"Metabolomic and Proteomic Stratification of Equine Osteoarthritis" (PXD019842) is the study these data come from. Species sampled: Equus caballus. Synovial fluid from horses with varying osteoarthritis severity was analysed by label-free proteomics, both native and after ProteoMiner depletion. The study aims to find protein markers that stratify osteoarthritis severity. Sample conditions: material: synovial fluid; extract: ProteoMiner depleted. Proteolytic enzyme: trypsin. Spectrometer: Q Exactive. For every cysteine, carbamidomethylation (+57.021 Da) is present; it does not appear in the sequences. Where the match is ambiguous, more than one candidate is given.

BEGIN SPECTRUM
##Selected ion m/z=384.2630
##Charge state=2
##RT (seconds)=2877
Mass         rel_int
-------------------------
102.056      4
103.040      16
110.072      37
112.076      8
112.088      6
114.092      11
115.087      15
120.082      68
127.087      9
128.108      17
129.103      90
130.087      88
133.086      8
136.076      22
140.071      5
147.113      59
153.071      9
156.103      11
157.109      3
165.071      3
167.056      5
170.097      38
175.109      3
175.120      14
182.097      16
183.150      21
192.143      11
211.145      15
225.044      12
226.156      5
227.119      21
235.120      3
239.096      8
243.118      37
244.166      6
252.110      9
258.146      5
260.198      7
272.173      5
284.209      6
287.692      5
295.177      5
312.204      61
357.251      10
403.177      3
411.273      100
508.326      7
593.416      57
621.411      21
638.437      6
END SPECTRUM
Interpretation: KPKGPIK
How sure: 0.75
Other candidates: another sequence or form - 0.25
Peak identities:
129.103  y(1)-H2O
130.087  y(1)-NH3
147.113  y(1)
226.156  b(2)
260.198  y(2)
357.251  y(3)
411.273  b(4)
508.326  b(5)
593.416  a(6)
621.411  b(6)